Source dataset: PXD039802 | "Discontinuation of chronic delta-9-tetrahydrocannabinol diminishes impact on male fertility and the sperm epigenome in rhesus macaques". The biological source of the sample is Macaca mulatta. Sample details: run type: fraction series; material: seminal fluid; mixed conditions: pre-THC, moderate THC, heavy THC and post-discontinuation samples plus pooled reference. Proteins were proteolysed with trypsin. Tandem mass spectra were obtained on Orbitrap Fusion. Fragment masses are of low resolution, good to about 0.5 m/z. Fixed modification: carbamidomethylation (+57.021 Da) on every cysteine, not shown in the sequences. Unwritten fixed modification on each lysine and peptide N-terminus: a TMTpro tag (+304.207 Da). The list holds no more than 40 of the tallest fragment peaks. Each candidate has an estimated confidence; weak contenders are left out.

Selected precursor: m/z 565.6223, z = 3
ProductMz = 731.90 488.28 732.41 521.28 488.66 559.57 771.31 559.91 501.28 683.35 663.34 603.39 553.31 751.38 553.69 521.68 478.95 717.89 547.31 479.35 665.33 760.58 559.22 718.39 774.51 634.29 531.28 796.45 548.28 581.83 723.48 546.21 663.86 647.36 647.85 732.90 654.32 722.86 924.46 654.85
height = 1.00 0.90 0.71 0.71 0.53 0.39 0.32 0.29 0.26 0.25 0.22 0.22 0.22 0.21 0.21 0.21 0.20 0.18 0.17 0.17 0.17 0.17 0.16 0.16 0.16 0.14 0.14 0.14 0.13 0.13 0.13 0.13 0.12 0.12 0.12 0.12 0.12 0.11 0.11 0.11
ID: GSFSIQHTYHVD (firm)
Monoisotopic mass: 1693.8385 Da; Precursor mass error: +3.9 ppm; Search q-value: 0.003; Observed mass: 1693.845 Da
Fragment matches: b10^3 (488.28), b11^3 (521.28), b7^2 (531.28), parent-H2O^3 (559.57), b8^2 (581.83), y5 (634.29), b9^2 (663.34), b4-H2O (665.33), b4 (683.35), b10^2 (731.90), y6 (771.31), b5 (796.45), b6 (924.46)